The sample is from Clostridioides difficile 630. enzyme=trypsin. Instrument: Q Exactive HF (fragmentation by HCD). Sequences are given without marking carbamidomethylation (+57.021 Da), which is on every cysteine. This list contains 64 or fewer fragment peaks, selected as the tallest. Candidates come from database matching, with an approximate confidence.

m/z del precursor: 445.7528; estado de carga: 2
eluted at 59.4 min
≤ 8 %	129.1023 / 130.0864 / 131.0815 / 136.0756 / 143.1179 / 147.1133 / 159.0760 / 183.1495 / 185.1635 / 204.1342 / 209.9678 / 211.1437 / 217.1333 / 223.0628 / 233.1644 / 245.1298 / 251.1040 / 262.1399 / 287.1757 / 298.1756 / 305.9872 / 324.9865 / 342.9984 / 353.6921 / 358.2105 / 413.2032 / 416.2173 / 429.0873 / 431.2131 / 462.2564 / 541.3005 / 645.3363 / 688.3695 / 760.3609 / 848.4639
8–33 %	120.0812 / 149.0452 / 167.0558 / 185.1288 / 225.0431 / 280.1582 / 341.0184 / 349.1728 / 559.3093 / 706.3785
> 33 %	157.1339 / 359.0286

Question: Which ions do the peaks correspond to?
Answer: 120.0812 [immonium F], 129.1023 [y1-H2O], 130.0864 [y1-NH3], 147.1133 [y1], 157.1339 [a2], 183.1495 [PL-CO internal], 185.1288 [b2], 211.1437 [PL internal], 217.1333 [FP-CO internal], 245.1298 [FP internal], 262.1399 [y2], 280.1582 [y5^2], 298.1756 [PLS internal], 349.1728 [y3], 353.6921 [y6^2], 358.2105 [IFP internal], 413.2032 [PLSD internal], 462.2564 [y4], 541.3005 [y5-H2O], 559.3093 [y5], 688.3695 [y6-H2O], 706.3785 [y6]

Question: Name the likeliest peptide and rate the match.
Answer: AIFPLSDK (confidence 99%)

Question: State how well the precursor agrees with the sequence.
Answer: We calculate m/z 445.7527, so the error is +0.1 ppm.